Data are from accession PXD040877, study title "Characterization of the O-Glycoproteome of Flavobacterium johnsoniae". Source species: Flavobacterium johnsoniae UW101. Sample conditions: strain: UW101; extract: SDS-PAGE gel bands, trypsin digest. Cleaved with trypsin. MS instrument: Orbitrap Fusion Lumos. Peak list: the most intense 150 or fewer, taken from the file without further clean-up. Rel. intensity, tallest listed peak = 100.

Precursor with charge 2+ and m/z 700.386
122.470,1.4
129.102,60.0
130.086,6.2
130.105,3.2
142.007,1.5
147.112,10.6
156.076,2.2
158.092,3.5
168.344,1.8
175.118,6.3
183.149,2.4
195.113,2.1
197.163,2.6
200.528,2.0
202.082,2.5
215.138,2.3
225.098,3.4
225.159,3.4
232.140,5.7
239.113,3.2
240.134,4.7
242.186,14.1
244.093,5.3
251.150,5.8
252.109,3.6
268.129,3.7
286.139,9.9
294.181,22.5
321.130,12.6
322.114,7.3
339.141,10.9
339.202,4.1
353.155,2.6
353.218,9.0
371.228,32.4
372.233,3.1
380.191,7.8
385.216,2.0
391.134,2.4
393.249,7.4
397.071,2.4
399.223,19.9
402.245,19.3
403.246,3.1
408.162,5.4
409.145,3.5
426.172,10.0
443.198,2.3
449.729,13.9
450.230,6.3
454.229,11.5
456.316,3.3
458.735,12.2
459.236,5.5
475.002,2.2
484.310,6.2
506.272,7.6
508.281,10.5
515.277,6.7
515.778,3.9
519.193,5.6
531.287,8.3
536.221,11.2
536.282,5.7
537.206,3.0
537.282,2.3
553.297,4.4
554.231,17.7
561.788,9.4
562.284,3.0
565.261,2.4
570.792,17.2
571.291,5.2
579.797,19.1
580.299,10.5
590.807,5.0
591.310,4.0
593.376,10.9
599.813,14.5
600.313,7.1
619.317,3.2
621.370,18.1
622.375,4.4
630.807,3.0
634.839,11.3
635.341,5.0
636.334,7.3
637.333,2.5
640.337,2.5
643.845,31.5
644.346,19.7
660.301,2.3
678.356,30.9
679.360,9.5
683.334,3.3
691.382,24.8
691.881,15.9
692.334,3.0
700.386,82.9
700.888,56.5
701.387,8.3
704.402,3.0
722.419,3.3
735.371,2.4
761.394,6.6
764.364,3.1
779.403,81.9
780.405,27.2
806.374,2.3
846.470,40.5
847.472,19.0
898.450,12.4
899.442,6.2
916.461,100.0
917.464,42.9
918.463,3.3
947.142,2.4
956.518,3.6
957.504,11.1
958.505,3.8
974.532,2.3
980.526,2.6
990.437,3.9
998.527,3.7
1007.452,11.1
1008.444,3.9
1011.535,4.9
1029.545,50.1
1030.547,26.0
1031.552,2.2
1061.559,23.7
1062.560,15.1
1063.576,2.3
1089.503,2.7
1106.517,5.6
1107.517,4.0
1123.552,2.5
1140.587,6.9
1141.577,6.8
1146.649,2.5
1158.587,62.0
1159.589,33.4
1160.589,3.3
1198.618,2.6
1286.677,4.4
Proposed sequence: IKELHTFEGLGR (0.99)
Calculated monoisotopic mass: 1398.7619 Da
Explained intensity: 65%
Cleavages seen: 10 of 11
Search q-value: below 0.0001
Order not shown by the fragments: G9-L10
Assigned peaks: 158.092 [y1-NH3]; 175.118 [y1]; 225.159 [b2-NH3]; 232.140 [y2]; 239.113 [HT internal]; 242.186 [b2]; 251.150 [LH internal]; 353.218 [b3-H2O]; 371.228 [b3]; 372.233 [b3 isotope]; 380.191 [ELH internal]; 385.216 [y4-NH3]; 402.245 [y4]; 403.246 [y4 isotope]; 449.729 [y8-H2O++]; 450.230 [y8-H2O++ isotope]; 456.316 [a4]; 458.735 [y8++]; 459.236 [y8++ isotope]; 484.310 [b4]; 506.272 [y9-H2O++]; 515.277 [y9++]; 515.778 [y9++ isotope]; 531.287 [y5]; 570.792 [y10-H2O++]; 571.291 [y10-H2O++ isotope]; 579.797 [y10++]; 580.299 [y10++ isotope]; 593.376 [a5]; 621.370 [b5]; 622.375 [b5 isotope]; 634.839 [y11-H2O++]; 635.341 [y11-H2O++ isotope]; 643.845 [y11++]; 644.346 [y11++ isotope]; 678.356 [y6]; 679.360 [y6 isotope]; 691.382 [precursor-H2O++]; 691.881 [precursor-H2O++ isotope]; 700.386 [precursor++]; 700.888 [precursor++ isotope]; 701.387 [precursor++ 2nd isotope]; 704.402 [b6-H2O]; 722.419 [b6]; 761.394 [y7-H2O]; 779.403 [y7]; 780.405 [y7 isotope]; 898.450 [y8-H2O]; 899.442 [y8-NH3]; 916.461 [y8]; 917.464 [y8 isotope]; 918.463 [y8 2nd isotope]; 980.526 [b8-H2O]; 998.527 [b8]; 1011.535 [y9-H2O]; 1029.545 [y9]; 1030.547 [y9 isotope]; 1031.552 [y9 2nd isotope]; 1140.587 [y10-H2O]; 1158.587 [y10]; 1159.589 [y10 isotope]; 1160.589 [y10 2nd isotope]; 1286.677 [y11]
Probable second peptide in the scan: SNHSQPIQDVFK (2+, m/z 700.35): 147.112 [y1]; 202.082 [b2]; 294.181 [y2]; 339.141 [b3]; 393.249 [y3]; 426.172 [b4]; 554.231 [b5]; 636.334 [y5]; 764.364 [b7]; 846.470 [y7]; 974.532 [y8]; 1007.452 [b9]; 1061.559 [y9]; 1106.517 [b10]; 1198.618 [y10]